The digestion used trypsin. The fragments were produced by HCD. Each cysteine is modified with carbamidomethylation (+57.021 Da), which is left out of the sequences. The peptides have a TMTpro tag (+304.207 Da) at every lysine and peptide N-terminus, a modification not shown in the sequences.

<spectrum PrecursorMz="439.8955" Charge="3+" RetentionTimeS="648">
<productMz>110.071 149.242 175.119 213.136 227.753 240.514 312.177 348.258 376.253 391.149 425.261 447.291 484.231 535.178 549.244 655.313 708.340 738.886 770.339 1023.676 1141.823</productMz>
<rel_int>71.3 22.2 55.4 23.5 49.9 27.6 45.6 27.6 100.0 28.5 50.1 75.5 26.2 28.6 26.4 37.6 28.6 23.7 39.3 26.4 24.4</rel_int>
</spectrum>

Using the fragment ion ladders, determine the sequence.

A neutral mass of 1316.665 Da follows from the precursor at m/z 439.8955 with charge 3+.

y ladder from the C-terminus, baseline water + proton = 19.018:
y1 175.119: +156.101 = R
y2 312.177: +137.058 = H
y3 425.261: +113.084 = L/I
y5 655.313: +230.052 = maybe D + D
y6 770.339: +115.026 = D
Delta mass, final y ion to intact peptide (MH+): 547.33 = a gap (could be R + S, after taking off the terminal +304.21, in either order)

b-ion series, N-terminus onward, starting at 1.007 (a proton):
b1 376.253: +375.246 = A with the terminal +304.21
b2 447.291: +71.038 = A

Given the precursor mass, the b ion at 447.291 and the y ion at 770.339 break bonds that are 101.05 apart: T

Partial sequence: AATD<230.052>LHR. I and L are not distinguished.

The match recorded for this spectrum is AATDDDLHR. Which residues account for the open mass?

The gap of 230.052 is DD, calculated 230.054.
The whole peptide comes to 1316.665 Da, against 1316.665 measured.

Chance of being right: 0.99
Matched peaks: 110.071 -> imm. H; 175.119 -> y1; 213.136 -> y3^2; 312.177 -> y2; 348.258 -> a1; 376.253 -> b1; 425.261 -> y3; 447.291 -> b2; 655.313 -> y5; 770.339 -> y6